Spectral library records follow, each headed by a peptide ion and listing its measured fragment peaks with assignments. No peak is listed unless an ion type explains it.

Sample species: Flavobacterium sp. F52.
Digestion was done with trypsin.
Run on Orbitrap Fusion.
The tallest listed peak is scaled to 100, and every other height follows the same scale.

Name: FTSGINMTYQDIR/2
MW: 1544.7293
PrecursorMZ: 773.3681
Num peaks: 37
249.127 9 b2
288.202 11 y2
318.143 9 b3-H2O
359.191 6 int. TSGI
372.189 3 int. SGIN
375.166 7 b4-H2O
393.175 17 b4
403.232 12 y3
478.264 47 a5
488.252 14 b5-H2O
506.260 19 b5
520.740 8 y8^2
531.284 32 y4
597.286 3 y10-NH3^2
602.290 4 b6-H2O
603.276 13 b6-NH3
620.300 15 b6
640.307 7 y11-H2O^2
640.797 15 y11-NH3^2
649.309 28 y11^2
676.341 3 y5-H2O
677.318 4 y5-NH3
690.834 8 y12-H2O^2
694.350 45 y5
699.833 13 y12^2
733.340 4 b7-H2O
751.339 13 b7
764.364 27 prec-H2O^2
764.863 38 prec-NH3^2
795.395 100 y6
926.437 52 y7
998.434 5 b9-NH3
1023.452 7 y8-NH3
1040.481 100 y8
1153.562 5 y9
1210.585 7 y10
1297.614 18 y11
Probability: 0.99